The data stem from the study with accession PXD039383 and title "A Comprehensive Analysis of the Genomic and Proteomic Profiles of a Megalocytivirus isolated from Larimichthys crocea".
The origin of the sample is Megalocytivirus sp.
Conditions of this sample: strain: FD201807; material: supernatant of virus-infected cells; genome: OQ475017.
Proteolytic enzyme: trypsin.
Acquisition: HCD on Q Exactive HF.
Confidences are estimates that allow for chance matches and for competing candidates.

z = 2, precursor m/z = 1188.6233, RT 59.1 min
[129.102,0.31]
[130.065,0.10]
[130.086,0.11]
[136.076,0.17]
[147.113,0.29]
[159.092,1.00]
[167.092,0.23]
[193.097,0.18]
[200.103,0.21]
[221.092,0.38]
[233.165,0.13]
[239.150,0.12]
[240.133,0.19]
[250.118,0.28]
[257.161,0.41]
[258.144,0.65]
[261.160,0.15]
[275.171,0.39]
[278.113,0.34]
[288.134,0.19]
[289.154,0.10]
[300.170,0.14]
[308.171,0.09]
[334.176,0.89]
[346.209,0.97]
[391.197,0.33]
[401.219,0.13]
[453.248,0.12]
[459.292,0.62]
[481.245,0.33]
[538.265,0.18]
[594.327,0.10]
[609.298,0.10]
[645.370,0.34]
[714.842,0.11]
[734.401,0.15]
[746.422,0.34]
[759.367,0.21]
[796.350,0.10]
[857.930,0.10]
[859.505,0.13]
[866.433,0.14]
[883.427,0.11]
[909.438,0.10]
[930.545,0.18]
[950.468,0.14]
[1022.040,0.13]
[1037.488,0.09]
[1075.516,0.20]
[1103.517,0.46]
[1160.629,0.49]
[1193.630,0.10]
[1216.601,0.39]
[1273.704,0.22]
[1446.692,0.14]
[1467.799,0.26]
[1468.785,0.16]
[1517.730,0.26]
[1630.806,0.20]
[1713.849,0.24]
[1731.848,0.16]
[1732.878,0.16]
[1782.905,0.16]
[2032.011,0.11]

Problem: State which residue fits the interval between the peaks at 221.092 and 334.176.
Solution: The residue matching the gap of 113.084 is leucine or isoleucine (L/I), residue mass 113.084.

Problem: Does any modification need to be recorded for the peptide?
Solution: Yes, namely carbamidomethylation on H9.

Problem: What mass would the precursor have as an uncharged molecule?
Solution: It is 2375.232 Da, since (m/z − 1.00728) × 2 gives that value.

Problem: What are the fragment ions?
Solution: 159.092 [imm W]; 346.209 [y3]; 334.176 [b3]; 258.144 [y2-NH3]; 459.292 [y4]; 1160.629 [y10]; 1103.517 [b9]; 257.161 [y2-H2O]; 1216.601 [b10]; 275.171 [y2]; 221.092 [b2]; 746.422 [y6]; 645.370 [y5]; 481.245 [b4]; 129.102 [y1-H2O]; 147.113 [y1]; 1467.799 [y12]; 1517.730 [b13]; 1713.849 [b15-H2O]; 1273.704 [y11]; 200.103 [internal-AQ]; 759.367 [b13++]; 1630.806 [b14]; 1075.516 [a9]; 288.134 [internal-TW]; 538.265 [internal-H[Carbamidomethyl]ITE]; 930.545 [y8]; 193.097 [a2]; 136.076 [imm Y]; 1731.848 [b15]; 1782.905 [y15]; 261.160 [internal-IF]; 734.401 [y12++]; 950.468 [b16-H2O++]; 300.170 [internal-WL]; 866.433 [b15++]; 1446.692 [b12]; 1022.040 [y17++]; 401.219 [internal-LTW]; 233.165 [internal-IF-CO]; 859.505 [y7]; 453.248 [a4]; 130.086 [y1-NH3]; 714.842 [b12-H2O++]; 909.438 [b8]; 594.327 [b5]; 308.171 [internal-H[Carbamidomethyl]I]

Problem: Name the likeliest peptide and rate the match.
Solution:
1. GYIFIDEAH[Carbamidomethyl]ITEALTWLAQK: 0.90

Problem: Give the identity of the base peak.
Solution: The identity of the m/z 159.092 peak is imm W: the immonium ion of tryptophan.

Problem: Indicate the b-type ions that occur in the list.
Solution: b2, b3, b4, b5, b8, b9, b10, b12, b13, b14 and b15.

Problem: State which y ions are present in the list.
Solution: y1, y2, y3, y4, y5, y6, y7, y8, y10, y11, y12, y15 and y17.

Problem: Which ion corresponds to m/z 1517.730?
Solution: The ion b13 gives the peak at m/z 1517.730; it corresponds to the first 13 residues (GYIFIDEAHITEA), charge 1+.